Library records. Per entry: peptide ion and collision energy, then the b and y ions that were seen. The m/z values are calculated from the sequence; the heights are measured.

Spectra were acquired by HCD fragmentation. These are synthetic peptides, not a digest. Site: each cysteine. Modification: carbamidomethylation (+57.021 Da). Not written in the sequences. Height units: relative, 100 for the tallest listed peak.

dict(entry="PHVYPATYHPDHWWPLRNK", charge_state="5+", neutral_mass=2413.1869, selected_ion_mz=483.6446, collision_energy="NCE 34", moz=[235.119, 627.394, 497.251, 334.187, 813.473, 674.849, 314.200, 568.809, 147.113, 743.379, 450.235, 530.341, 550.276, 999.552, 626.323, 417.257, 297.655, 495.921, 665.341, 910.953, 875.434, 261.156, 1348.691, 407.240], rel=[100, 87, 41, 35, 19, 18, 14, 10, 9, 8, 7, 7, 4, 4, 3, 3, 3, 3, 3, 3, 3, 3, 2, 2], ion=["b2", "y5", "b4", "b3", "y6", "y10^2", "y5^2", "y8^2", "y1", "y11^2", "y10^3", "y4", "y12^3", "y7", "y9^2", "y3", "b5^2", "y11^3", "b6", "y14^2", "y13^2", "y2", "y10", "y6^2"])

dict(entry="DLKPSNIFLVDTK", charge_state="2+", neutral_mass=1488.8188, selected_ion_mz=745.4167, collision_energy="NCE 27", moz=[1133.620, 631.361, 248.160, 687.903, 363.187, 1242.673, 567.314, 722.408, 672.364, 357.213, 462.256, 575.340, 1036.567, 1127.646, 768.425, 1028.578, 147.113, 229.118, 949.535, 835.492, 1261.715, 915.493, 454.266, 655.341, 1343.721, 541.298, 514.792, 458.250, 564.327], rel=[100, 33, 18, 13, 8, 8, 7, 6, 5, 4, 4, 4, 3, 3, 3, 2, 2, 2, 2, 2, 2, 2, 1, 1, 1, 1, 1, 1, 1], ion=["y10", "y11^2", "y2", "y12^2", "y3", "b11", "y10^2", "y6", "b12^2", "b3", "y4", "y5", "y9", "b10", "b7", "b9", "y1", "b2", "y8", "y7", "y11", "b8", "b4", "b6", "b12", "b5", "b9^2", "b8^2", "b10^2"])

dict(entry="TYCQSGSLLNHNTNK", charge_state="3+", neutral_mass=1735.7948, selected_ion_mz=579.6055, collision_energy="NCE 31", moz=[736.849, 592.805, 727.348, 265.118, 1184.602, 613.305, 840.432, 476.246, 656.834, 261.156, 147.113, 549.289, 1097.570, 362.203, 953.516, 425.149, 477.262, 818.381, 1040.548, 420.720, 520.778, 307.156, 897.377, 364.178, 553.208, 688.307, 131.081], rel=[100, 67, 51, 47, 40, 33, 33, 29, 24, 24, 22, 20, 19, 16, 12, 12, 11, 8, 8, 7, 7, 5, 5, 5, 2, 1, 1], ion=["y13^2", "y11^2", "y6", "b2", "y11", "y5", "y7", "y4", "y12^2", "y2", "y1", "y10^2", "y10", "y3", "y8", "b3", "y8^2", "y14^2", "y9", "y7^2", "y9^2", "y5^2", "b8", "y6^2", "b4", "b12^2", "y2^2"])

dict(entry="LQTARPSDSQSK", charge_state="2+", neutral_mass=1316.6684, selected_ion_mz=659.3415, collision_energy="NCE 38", moz=[869.448, 234.145, 1076.533, 147.113, 242.150, 449.235, 956.480, 1084.538, 570.336, 748.347, 602.799, 975.485, 1171.570, 538.770, 1204.592, 904.448, 343.198, 478.743], rel=[100, 92, 58, 49, 46, 41, 32, 29, 28, 25, 16, 16, 10, 5, 4, 4, 3, 3], ion=["b8", "y2", "y10", "y1", "b2", "y4", "b9", "b10", "b5", "y7", "y11^2", "y9", "b11", "y10^2", "y11", "y8", "b3", "b9^2"])

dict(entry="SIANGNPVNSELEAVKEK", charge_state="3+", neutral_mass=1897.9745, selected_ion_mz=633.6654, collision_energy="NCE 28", moz=[849.936, 671.864, 201.123, 814.418, 757.396, 1146.600, 1342.721, 728.886, 404.250, 272.160, 1032.557, 703.398, 816.483, 574.356, 276.155, 573.804, 557.268, 503.319, 945.525, 1245.668, 147.113, 623.338, 654.321, 443.225, 516.782, 408.745], rel=[100, 55, 39, 26, 25, 15, 15, 10, 9, 7, 7, 6, 6, 5, 4, 4, 3, 3, 3, 2, 2, 2, 1, 1, 1, 1], ion=["y16^2", "y12^2", "b2", "y15^2", "y14^2", "y10", "y12", "y13^2", "y3", "b3", "y9", "y6", "y7", "y5", "y2", "y10^2", "b6", "y4", "y8", "y11", "y1", "y11^2", "b7", "b5", "y9^2", "y7^2"])

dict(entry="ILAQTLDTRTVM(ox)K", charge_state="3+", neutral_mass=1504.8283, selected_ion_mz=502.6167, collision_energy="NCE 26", moz=[640.337, 604.819, 696.879, 227.175, 540.790, 376.210, 494.264, 147.113, 490.266, 1080.572, 298.213, 866.440, 294.148, 426.271, 751.413, 979.524, 433.724], rel=[100, 30, 24, 20, 9, 9, 5, 3, 2, 2, 2, 2, 2, 1, 1, 1, 1], ion=["y11^2", "y10^2", "y12^2", "b2", "y9^2", "y6^2", "y4", "y1", "y8^2", "y9", "b3", "y7", "y2", "b4", "y6", "y8", "y7^2"])

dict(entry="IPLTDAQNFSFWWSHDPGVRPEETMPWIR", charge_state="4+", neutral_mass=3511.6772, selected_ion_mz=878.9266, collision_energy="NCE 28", moz=[784.406, 953.965, 211.144, 1047.005, 1063.826, 910.449, 1140.044, 841.920, 1257.095, 607.302, 991.801, 175.119, 1030.143, 1101.521, 698.339, 838.399, 973.447, 925.436, 1213.579, 1158.561, 636.312, 324.228, 887.422, 1330.629, 932.466, 1567.805, 1087.542, 968.122, 425.276, 1234.610, 760.365, 853.441, 809.388, 739.398, 540.303, 1061.508, 571.335, 1387.650, 611.340, 1487.198, 803.423], rel=[100, 22, 18, 16, 11, 9, 8, 7, 5, 5, 5, 5, 5, 4, 4, 4, 4, 3, 3, 3, 3, 3, 3, 3, 3, 2, 2, 2, 2, 2, 2, 2, 2, 2, 2, 1, 1, 1, 1, 1, 1], ion=["y13^2", "y16^2", "b2", "y17^2", "y26^3", "y15^2", "y18^2", "y14^2", "y20^2", "y15^3", "y24^3", "y1", "y25^3", "y27^3", "y17^3", "y20^3", "b16^2", "y22^3", "y19^2", "y9", "y16^3", "b3", "y21^3", "y21^2", "y7", "y13", "b10", "y23^3", "b4", "b11", "y18^3", "b8", "y19^3", "b7", "b5", "y8", "y4", "y22^2", "b6", "y24^2", "y6"])

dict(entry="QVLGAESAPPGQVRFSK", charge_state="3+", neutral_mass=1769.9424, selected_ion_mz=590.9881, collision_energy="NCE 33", moz=[508.288, 1015.568, 918.516, 459.761, 381.213, 228.134, 821.463, 772.415, 715.873, 1086.605, 651.844, 1173.637, 587.322, 543.806, 341.218, 636.383, 687.362, 537.314, 147.113, 234.145, 756.389, 685.352, 411.235, 469.277], rel=[100, 53, 42, 18, 12, 10, 8, 7, 6, 5, 4, 4, 3, 3, 3, 2, 2, 2, 2, 1, 1, 1, 1, 1], ion=["y9^2", "y9", "y8", "y8^2", "y3", "b2", "y7", "y15^2", "y14^2", "y10", "y12^2", "y11", "y11^2", "y10^2", "b3", "y5", "y13^2", "y4", "y1", "y2", "b8", "b7", "y7^2", "b5"])

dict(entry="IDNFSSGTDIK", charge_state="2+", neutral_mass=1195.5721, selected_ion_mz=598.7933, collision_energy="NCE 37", moz=[707.357, 229.118, 260.197, 620.325, 343.161, 147.113, 1083.495, 533.293, 968.468, 854.425, 375.224, 476.271, 490.230, 822.363, 937.390], rel=[100, 83, 81, 55, 35, 34, 32, 31, 28, 28, 24, 12, 4, 2, 1], ion=["y7", "b2", "y2", "y6", "b3", "y1", "y10", "y5", "y9", "y8", "y3", "y4", "b4", "b8", "b9"])

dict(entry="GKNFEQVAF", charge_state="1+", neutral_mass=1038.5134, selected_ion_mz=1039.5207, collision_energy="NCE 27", moz=[803.405, 874.442, 704.336, 576.278], rel=[100, 51, 30, 18], ion=["b7", "b8", "b6", "b5"])

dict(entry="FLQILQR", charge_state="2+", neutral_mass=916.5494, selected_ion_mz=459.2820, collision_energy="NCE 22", moz=[657.404, 529.346, 261.160, 416.262, 389.218, 329.206, 303.178, 385.748, 770.488, 175.119, 502.302, 615.386, 743.445], rel=[100, 42, 33, 23, 21, 15, 11, 9, 8, 6, 5, 2, 1], ion=["y5", "y4", "b2", "y3", "b3", "y5^2", "y2", "y6^2", "y6", "y1", "b4", "b5", "b6"])